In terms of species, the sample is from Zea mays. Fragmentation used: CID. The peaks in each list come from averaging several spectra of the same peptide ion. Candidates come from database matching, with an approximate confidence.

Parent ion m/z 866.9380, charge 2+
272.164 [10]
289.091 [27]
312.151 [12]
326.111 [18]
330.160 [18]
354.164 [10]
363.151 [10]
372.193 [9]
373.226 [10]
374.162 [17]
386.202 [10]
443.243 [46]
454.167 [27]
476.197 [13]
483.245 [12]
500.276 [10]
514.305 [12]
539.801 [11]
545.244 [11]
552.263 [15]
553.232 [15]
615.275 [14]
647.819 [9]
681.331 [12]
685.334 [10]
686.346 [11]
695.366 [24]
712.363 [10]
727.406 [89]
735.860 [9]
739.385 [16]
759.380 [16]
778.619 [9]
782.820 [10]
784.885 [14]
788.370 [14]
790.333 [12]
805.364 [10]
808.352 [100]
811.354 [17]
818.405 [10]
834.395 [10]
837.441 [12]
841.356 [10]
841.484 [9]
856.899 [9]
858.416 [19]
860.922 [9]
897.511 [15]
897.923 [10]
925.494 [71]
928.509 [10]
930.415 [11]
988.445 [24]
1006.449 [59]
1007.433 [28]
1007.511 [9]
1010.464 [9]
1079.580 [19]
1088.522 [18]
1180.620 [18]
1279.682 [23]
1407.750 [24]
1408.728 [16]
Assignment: [+42.0106]-STVLQRPTPGTVQC[+57.0215]F
Probability: 0.99
Modified residues: acetylation on the N-terminus and carbamidomethylation on C14; Elemental formula: C75H121N21O24S; Theoretical neutral mass: 1731.8614 Da; Bond coverage: 8 of 14
Assigned peaks:
272.164 [10] none
289.091 [27] internal QC[+57.0215]
312.151 [12] b3-H2O
326.111 [18] y2
330.160 [18] b3
354.164 [10] none
363.151 [10] none
372.193 [9] none
373.226 [10] none
374.162 [17] none
386.202 [10] internal GTVQ
443.243 [46] b4
454.167 [27] y3
476.197 [13] none
483.245 [12] internal PGTVQ
500.276 [10] none
514.305 [12] none
539.801 [11] none
545.244 [11] none
552.263 [15] none
553.232 [15] y4
615.275 [14] none
647.819 [9] none
681.331 [12] none
685.334 [10] none
686.346 [11] none
695.366 [24] b13-H2O^2
712.363 [10] none
727.406 [89] b6
735.860 [9] none
739.385 [16] none
759.380 [16] none
778.619 [9] none
782.820 [10] none
784.885 [14] none
788.370 [14] none
790.333 [12] y7-H2O
805.364 [10] none
808.352 [100] y7
811.354 [17] none
818.405 [10] none
834.395 [10] none
837.441 [12] none
841.356 [10] none
841.484 [9] none
856.899 [9] none
858.416 [19] precursor-NH3^2
860.922 [9] none
897.511 [15] a8
897.923 [10] none
925.494 [71] b8
928.509 [10] none
930.415 [11] none
988.445 [24] y9-H2O
1006.449 [59] y9
1007.433 [28] none
1007.511 [9] none
1010.464 [9] none
1079.580 [19] b10
1088.522 [18] none
1180.620 [18] b11
1279.682 [23] b12
1407.750 [24] b13
1408.728 [16] none